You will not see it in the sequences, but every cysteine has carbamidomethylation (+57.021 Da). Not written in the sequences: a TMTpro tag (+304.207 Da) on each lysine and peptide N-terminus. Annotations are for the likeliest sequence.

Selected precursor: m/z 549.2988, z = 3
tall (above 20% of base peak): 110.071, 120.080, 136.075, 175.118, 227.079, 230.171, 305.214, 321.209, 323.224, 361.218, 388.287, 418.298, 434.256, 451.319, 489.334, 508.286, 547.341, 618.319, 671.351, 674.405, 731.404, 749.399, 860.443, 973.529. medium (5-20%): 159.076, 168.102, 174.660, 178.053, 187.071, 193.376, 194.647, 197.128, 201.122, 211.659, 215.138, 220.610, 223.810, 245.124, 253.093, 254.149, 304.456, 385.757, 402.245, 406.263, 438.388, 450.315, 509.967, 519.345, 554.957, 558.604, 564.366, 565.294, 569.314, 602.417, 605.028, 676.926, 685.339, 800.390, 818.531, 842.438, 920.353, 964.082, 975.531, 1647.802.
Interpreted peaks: Imm-F 120.08, Imm-Y 136.08, y1 175.12, y2-NH3 245.12, tag ion 305.21, y3 361.22, b1 418.30, b2 489.33, y4 508.29, b3 602.42, y5 671.35, y6 800.39, b6 975.53
Likeliest peptide: IALEDEYFVSR
Posterior probability: 0.99
Other contenders: n/a
PTMs: only the fixed ones
Chemical formula: C69[13C]7H117N15[15N]2O23
Calculated monoisotopic mass: 1644.8684 Da
Intensity explained: 30%
Cleavages seen: 8 of 10
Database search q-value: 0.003
Stretches of unproven order: E4-D5, V9-S10

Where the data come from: Proteins were proteolysed with trypsin. The measurements were made on Orbitrap Exploris 480. These are deconvoluted peaks, so an ion of higher charge, the precursor included, can appear at its 1+ m/z.